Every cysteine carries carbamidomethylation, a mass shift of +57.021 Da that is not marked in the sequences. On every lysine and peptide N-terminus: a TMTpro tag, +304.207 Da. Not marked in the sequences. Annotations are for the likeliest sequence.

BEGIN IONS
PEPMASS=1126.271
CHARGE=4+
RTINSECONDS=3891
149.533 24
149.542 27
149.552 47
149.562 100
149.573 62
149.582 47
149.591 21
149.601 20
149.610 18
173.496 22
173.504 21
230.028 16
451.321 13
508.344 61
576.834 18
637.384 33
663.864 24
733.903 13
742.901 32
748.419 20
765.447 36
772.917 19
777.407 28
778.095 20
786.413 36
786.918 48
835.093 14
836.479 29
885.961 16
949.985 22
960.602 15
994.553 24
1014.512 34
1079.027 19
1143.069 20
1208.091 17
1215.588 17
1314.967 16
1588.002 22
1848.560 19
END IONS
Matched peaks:
| m/z | ion |
|---|---|
| 451.321 | y1 |
| 508.344 | y2 |
| 637.384 | y3 |
| 765.447 | y4 |
| 836.479 | y5 |
| 994.553 | y7 |
| 576.834 | b6++ |
| 663.864 | b8++ |
| 742.901 | b10++ |
| 786.413 | b11++ |
| 949.985 | b14++ |
| 1014.512 | b15++ |
| 1079.027 | b16++ |
| 1143.069 | b17++ |
| 748.419 | y4-NH3 |
| 733.903 | b10-H2O++ |
| 777.407 | b11-H2O++ |
| 786.918 | b11++ 13C |
Match: KEGGGDSSASSPTEEEQEQGEMSACSDEGTAQEGK, 90%
Mods: only the fixed ones | Molecular formula: C161[13C]21H292N44[15N]6O77S2 | Calculated mass: 4501.0438 Da | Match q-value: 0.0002 | Protein: MARCKS-related protein (Marcksl1, P28667) | Protein positions: 110-144 | Protein's organism: Mus musculus | Measured neutral mass: 4501.055 Da

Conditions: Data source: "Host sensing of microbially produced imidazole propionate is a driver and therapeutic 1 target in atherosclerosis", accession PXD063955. The biological material was derived from Mus musculus. Peptides were produced with trypsin as the protease. How were the spectra acquired? On Orbitrap Fusion, using HCD.